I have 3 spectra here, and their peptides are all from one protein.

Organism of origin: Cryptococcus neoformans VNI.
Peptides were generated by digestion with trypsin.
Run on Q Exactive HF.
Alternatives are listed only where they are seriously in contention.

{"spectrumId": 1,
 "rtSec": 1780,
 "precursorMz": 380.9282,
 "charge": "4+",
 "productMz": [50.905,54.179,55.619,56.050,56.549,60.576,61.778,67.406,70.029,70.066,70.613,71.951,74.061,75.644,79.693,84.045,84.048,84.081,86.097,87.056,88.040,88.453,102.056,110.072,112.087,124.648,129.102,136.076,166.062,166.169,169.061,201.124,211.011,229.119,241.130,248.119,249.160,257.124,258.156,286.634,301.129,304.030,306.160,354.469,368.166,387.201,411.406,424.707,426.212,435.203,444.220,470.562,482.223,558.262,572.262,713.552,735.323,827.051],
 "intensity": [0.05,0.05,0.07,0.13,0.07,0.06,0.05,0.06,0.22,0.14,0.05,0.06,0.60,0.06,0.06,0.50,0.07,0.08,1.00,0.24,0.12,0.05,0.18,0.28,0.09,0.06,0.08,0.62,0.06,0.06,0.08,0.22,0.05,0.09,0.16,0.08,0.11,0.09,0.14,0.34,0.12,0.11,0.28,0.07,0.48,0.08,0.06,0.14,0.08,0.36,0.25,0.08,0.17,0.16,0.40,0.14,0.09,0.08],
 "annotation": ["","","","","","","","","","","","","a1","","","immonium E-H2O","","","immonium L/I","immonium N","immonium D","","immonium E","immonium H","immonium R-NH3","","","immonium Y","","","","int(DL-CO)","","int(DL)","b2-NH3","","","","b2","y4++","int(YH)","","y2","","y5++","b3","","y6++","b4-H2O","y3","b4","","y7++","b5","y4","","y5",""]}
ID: TREGNDLYHEMR [confident, 99%]

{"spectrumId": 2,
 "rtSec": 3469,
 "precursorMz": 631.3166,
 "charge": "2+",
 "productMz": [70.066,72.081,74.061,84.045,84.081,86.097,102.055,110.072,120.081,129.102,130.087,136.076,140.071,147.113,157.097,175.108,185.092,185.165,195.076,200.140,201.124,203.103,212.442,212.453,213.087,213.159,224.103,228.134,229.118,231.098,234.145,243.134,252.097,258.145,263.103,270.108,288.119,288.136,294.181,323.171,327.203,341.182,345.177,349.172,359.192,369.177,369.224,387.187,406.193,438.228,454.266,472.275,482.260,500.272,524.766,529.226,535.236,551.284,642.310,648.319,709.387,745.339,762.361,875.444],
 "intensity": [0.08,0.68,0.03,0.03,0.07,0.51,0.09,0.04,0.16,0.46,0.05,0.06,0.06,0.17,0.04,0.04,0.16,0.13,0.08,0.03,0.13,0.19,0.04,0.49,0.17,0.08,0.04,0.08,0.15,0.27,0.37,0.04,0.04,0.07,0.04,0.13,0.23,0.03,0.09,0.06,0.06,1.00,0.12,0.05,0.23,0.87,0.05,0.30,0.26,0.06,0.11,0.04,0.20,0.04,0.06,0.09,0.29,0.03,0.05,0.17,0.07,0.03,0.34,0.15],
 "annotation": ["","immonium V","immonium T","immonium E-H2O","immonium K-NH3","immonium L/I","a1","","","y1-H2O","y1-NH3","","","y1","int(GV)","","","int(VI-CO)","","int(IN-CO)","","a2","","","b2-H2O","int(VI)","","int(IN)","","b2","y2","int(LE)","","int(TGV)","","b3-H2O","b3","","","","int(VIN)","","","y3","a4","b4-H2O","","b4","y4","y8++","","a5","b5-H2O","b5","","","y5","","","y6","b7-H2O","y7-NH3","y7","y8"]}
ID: ETGVINLEGDSK [confident, 99%]

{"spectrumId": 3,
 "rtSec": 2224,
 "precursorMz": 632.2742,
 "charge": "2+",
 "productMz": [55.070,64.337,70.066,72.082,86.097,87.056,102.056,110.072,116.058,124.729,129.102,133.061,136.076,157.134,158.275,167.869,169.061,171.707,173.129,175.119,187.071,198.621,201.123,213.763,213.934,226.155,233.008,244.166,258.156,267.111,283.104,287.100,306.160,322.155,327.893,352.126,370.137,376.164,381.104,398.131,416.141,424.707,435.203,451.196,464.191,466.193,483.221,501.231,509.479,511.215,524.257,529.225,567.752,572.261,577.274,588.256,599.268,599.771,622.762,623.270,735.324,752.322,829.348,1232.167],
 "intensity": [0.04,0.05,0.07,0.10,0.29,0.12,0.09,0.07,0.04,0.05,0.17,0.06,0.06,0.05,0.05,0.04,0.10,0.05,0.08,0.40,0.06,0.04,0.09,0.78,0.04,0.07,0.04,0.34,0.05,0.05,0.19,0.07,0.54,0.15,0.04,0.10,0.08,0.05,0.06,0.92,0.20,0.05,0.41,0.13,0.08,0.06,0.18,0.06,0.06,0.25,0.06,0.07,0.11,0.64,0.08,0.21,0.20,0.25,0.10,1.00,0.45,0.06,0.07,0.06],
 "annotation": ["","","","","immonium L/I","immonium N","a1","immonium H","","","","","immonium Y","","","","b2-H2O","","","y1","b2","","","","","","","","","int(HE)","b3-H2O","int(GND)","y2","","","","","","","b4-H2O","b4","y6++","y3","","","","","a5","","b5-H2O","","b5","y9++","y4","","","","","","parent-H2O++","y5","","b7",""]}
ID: EGNDLYHEMR [confident, 99%]

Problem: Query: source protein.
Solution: ATP synthase subunit beta (CNAG_05918, J9VPP7).

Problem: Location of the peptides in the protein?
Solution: TREGNDLYHEMR (259-270), EGNDLYHEMR (261-270), ETGVINLEGDSK (271-282).

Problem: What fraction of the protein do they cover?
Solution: Out of 547 residues, 24; that is 4%.